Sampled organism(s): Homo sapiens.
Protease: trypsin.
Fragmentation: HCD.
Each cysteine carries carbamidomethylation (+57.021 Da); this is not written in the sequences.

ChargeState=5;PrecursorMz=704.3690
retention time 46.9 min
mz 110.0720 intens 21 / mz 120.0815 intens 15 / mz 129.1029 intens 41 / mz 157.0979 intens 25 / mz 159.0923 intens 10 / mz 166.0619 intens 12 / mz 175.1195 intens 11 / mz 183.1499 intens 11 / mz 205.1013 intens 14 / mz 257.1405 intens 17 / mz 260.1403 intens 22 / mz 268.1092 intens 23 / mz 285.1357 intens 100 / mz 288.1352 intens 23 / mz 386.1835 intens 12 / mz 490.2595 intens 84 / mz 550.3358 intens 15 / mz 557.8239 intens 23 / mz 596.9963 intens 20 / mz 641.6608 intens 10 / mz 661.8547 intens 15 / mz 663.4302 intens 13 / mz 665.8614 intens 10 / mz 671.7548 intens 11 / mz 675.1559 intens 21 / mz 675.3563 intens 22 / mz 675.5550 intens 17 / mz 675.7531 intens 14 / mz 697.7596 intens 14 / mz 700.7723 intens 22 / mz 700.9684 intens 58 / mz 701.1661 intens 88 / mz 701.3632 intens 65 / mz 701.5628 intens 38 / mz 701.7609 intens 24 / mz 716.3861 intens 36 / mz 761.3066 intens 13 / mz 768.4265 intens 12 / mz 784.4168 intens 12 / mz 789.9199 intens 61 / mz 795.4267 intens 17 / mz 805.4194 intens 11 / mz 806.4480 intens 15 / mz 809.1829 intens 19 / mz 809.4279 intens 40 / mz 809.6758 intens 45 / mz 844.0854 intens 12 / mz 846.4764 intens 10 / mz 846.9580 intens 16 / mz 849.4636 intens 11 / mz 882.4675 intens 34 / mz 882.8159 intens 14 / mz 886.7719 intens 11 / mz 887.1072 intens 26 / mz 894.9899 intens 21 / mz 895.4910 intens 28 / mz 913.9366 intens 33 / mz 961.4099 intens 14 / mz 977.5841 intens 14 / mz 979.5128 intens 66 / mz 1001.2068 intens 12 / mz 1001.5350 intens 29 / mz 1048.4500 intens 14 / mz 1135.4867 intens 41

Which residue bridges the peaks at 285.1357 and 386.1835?
The residue matching the gap of 101.0478 is threonine (T), residue mass 101.0477.

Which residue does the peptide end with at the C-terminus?
Arginine, symbol R.

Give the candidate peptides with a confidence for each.
FHTMDELVEHYKKAPIFTSEHGEKLYLVR (0.99)

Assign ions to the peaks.
175.1195	y1 +R
550.3358	y4 +YLV
977.5841	y8
557.8239	y9(2+) +H
665.8614	y11(2+) +SE
716.3861	y12(2+) +T
789.9199	y13(2+) +F
894.9899	y15(2+) +PI
596.9963	y15(3+)
1001.2068	y25(3+)
285.1357	b2 +FH
386.1835	b3 +T
257.1405	a2
700.9684	parent-NH3(5+)
110.0720	imm H
120.0815	imm F
701.1661	parent-NH3(5+) iso1
701.3632	parent-NH3(5+) iso2
701.5628	parent-NH3(5+) iso3
895.4910	y15(2+) iso1
1001.5350	y25(3+) iso1

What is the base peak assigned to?
The m/z 285.1357 peak is b2, meaning the first 2 residues (FH), charge 1+.